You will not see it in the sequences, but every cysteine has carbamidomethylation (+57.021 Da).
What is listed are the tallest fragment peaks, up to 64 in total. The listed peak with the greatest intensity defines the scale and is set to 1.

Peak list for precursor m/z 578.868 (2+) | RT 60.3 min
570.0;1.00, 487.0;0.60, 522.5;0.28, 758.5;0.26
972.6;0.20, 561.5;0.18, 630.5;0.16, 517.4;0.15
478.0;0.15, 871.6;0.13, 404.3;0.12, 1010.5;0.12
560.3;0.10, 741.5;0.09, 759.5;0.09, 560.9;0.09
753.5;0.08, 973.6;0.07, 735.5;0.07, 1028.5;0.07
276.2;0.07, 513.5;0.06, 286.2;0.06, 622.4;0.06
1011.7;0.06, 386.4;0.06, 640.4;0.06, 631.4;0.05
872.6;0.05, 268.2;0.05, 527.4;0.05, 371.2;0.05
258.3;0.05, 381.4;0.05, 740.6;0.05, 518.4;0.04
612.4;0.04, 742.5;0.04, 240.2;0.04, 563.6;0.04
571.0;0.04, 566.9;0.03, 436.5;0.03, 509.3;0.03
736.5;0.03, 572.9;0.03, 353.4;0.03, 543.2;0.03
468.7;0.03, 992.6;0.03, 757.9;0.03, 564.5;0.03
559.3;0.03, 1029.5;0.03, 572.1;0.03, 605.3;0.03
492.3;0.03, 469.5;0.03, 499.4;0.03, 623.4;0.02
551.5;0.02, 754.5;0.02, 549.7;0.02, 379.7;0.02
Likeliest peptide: LATLQLIKEK - 99%
Mods: none
Formula: C53H97N13O15
Matched intensity: 77%
Bonds covered: 9 of 9
Taxon: Borreliella burgdorferi
Order not shown by the fragments: none
Ions assigned:
p-H2O^2+	570.0
y8^2+	487.0
y9^2+	522.5
y6	758.5
y8	972.6
y5	630.5
y4	517.4
y8-H2O^2+	478.0
y7	871.6
y3	404.3
b9	1010.5
y6-NH3	741.5
y6 iso1	759.5
b7	753.5
y8 iso1	973.6
b7-H2O	735.5
y2	276.2
b3	286.2
b6-H2O	622.4
b9 iso1	1011.7
y3-H2O	386.4
b6	640.4
y5 iso1	631.4
y7 iso1	872.6
b3-H2O	268.2
b5	527.4
b4-H2O	381.4
y6-H2O	740.6
y4 iso1	518.4
y6-NH3 iso1	742.5
b5-H2O	509.3
b9-H2O	992.6
b7 iso1	754.5

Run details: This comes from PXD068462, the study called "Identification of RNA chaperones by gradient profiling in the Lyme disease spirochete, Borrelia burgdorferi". The sample comes from Borreliella burgdorferi. The sample: run type: fraction series; strain: B31-5A4; material: cell lysate; medium: BSK-II medium; extract: glycerol gradient 10-40% fraction; fraction: fraction 7. Protease used: trypsin. Instrument and fragmentation method: LTQ Orbitrap Velos, CID. Fragment tolerance: 0.5 m/z.